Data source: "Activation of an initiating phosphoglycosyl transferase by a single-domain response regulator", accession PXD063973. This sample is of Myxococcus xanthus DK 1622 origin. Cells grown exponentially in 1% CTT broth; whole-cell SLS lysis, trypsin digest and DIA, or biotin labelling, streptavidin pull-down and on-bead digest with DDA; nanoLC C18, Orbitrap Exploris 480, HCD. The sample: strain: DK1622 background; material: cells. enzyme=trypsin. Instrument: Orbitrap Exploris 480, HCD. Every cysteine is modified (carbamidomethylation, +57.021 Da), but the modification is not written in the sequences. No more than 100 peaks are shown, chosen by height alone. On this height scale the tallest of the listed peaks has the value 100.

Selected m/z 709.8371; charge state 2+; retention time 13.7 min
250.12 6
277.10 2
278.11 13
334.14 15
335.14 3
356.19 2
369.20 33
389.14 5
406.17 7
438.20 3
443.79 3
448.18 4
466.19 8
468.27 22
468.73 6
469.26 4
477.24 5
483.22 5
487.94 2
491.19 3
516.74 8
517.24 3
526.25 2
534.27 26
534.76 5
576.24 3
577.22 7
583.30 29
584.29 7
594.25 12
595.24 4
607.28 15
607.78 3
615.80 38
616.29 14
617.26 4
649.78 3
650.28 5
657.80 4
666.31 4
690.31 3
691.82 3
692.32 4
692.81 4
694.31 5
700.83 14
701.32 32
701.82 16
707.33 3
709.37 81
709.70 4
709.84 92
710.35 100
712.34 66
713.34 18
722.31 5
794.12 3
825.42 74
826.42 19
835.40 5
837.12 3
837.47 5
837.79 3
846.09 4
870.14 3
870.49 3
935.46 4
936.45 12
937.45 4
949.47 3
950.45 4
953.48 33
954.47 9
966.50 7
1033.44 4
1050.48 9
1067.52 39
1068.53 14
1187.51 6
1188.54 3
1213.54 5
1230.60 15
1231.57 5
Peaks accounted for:
- 369.20: y3 +HGR
- 468.27: y4 +V
- 583.30: y5 +D
- 712.34: y6 +E
- 825.42: y7 +L
- 953.48: y8 +Q
- 477.24: y8^2
- 1067.52: y9 +N
- 534.27: y9^2
- 1230.60: y10 +Y
- 615.80: y10^2
- 666.31: y11^2 +T
- 594.25: b5
- 707.33: b6 +L
- 1050.48: b9 +EDV
- 935.46: y8-H2O
- 936.45: y8-NH3
- 468.73: y8-NH3^2
- 607.28: y10-NH3^2
- 657.80: y11-NH3^2
- 334.14: b3-H2O
- 448.18: b4-H2O
- 576.24: b5-H2O
- 690.31: b6-NH3
- 1033.44: b9-NH3
- 700.83: p-H2O^2
- 701.32: p-NH3^2
- 709.84: p^2
- 250.12: int YN-CO
- 278.11: int YN
- 616.29: y10^2 isotope
- 701.82: p-NH3^2 isotope
- 713.34: y6 isotope
- 826.42: y7 isotope
- 937.45: y8-NH3 isotope
- 1068.53: y9 isotope
First choice: STYNQLEDVHGR
Chance of being right: 0.99
Mods: none | Calculated monoisotopic mass: 1417.6586 Da | Mass error: +0.7 ppm | Intensity explained: 66% | From protein: DUF1611 domain-containing protein (MXAN_5109, Q1D260) | Position in protein: 44-55 | Protein's organism: Myxococcus xanthus | Neutral mass: 1417.660 Da | Stretches of unproven order: H10-R12